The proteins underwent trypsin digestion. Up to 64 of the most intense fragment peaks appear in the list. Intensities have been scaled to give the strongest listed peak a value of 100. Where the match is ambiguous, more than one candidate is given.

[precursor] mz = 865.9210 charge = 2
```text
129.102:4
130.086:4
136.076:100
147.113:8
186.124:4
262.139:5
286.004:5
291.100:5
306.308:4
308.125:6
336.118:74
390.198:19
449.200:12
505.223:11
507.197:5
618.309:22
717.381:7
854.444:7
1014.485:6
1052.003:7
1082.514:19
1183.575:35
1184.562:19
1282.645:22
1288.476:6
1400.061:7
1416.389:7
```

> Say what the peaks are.
147.113 → y1
262.139 → y2
390.198 → y4
505.223 → y5
618.309 → y6
717.381 → y7
854.444 → y8
1082.514 → y10
1183.575 → y11
1282.645 → y12
336.118 → b3
449.200 → b4
129.102 → y1-H2O
130.086 → y1-NH3
308.125 → a3
136.076 → immonium Y

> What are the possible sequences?
DGYIVTNNHVIDGADK
Est. probability: 0.99

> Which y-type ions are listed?
y1, y2, y4, y5, y6, y7, y8, y10, y11 and y12.